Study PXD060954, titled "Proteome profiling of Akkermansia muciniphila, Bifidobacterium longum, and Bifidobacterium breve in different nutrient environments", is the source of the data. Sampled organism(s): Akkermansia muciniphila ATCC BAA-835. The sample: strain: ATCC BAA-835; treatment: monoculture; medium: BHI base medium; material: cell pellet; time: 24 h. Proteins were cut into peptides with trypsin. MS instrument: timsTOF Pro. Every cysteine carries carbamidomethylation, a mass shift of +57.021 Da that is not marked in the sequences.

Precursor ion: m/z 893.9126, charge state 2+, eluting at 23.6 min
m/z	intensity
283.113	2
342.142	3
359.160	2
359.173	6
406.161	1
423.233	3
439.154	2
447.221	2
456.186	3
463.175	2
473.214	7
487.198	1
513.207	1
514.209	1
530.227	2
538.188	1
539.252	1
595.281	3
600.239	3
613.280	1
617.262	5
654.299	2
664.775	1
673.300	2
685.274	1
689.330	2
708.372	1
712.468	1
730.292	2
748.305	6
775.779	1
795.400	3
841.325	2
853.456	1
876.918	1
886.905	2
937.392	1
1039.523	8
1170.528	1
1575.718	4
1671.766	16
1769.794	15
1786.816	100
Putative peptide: NPFNGSMPFSLGDTFR - 99%
Mods: none
Theoretical neutral mass: 1785.8145 Da
Error: -2.1 ppm
Matched intensity: 71%
Cleavages seen: 10 of 15
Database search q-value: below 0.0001
Protein's organism: Akkermansia muciniphila
Observed mass: 1785.811 Da
What each peak is:
342.142	b3-NH3
359.173	b3
423.233	y3
456.186	b4-NH3
473.214	b4
513.207	b5-NH3
530.227	b5
595.281	y5
600.239	b6-NH3
617.262	b6
708.372	y6
730.292	b7-H2O
748.305	b7
795.400	y7
1039.523	y9
1575.718	y14
1786.816	prec